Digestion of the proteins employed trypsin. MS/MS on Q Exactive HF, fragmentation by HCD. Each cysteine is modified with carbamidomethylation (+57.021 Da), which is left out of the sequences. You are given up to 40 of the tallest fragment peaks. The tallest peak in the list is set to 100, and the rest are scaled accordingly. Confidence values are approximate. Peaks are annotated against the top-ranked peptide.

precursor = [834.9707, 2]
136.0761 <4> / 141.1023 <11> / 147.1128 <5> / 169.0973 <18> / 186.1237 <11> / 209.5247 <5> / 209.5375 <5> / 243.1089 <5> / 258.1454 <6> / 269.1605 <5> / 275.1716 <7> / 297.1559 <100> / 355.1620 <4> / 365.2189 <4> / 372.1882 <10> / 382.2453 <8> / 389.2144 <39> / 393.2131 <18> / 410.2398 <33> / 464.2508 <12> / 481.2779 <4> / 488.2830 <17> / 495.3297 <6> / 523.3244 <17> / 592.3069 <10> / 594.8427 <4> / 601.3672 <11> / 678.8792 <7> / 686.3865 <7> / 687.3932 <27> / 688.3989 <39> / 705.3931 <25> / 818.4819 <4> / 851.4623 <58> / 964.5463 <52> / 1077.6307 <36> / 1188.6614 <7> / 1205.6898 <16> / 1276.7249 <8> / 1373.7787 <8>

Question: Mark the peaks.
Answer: y1 +K (147.1128) | y2 +Q (275.1716) | y3 +N (389.2144) | y4 +V (488.2830) | y5 +L (601.3672) | y6 +S (688.3989) | y7 +Y (851.4623) | y8 +L (964.5463) | y9 +L (1077.6307) | y10 +Q (1205.6898) | y11 +A (1276.7249) | y12 +P (1373.7787) | y12++ (687.3932) | b4 (393.2131) | b5 +A (464.2508) | b6 +Q (592.3069) | b7 +L (705.3931) | b8 +L (818.4819) | y2-NH3 (258.1454) | y3-NH3 (372.1882) | y10-NH3 (1188.6614) | y12-NH3++ (678.8792) | a4 (365.2189) | int(PA-CO) (141.1023) | int(PA) (169.0973) | int(NQ) (243.1089) | int(PAQ) (297.1559) | int(IPAQ) (410.2398) | int(PAQLL) (523.3244) | int(PAQLLY) (686.3865) | Y immonium (136.0761)

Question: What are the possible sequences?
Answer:
#1 (pyro)-QAIPAQLLYSLVNQK (0.99)

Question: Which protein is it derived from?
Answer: PatA subfamily (slr1693, P74294), residues 18 to 32.

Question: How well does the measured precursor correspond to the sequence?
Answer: The deviation from the calculated m/z of 834.9696 is +1.3 ppm.